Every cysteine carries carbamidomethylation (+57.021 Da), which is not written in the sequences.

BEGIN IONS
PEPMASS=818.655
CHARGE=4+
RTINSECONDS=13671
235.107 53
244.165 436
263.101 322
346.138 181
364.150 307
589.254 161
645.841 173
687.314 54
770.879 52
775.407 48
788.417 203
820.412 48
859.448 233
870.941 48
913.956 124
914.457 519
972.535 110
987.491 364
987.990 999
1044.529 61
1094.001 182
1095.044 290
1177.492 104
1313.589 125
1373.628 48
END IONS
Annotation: y2 (244.17), b10²⁺ (589.25), b12²⁺ (687.31), y8 (788.42), y9 (859.45), y10 (972.54), b20²⁺ (1094.00), b10 (1177.49), b12 (1373.63)
Sequences that fit: {"HDHVSPNFDQPVPSLADCLGLLAAESASVPK": 0.60}

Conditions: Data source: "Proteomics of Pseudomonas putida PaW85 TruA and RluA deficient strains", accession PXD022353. The sample originates from Pseudomonas putida KT2440. Sample details: strain: PaW85 (KT2440 isogenic); material: whole cells; genotype: truA deletion; medium: M9 glucose + casamino acids; time: mid-log phase. The digestion used trypsin. Instrument = LTQ Orbitrap XL.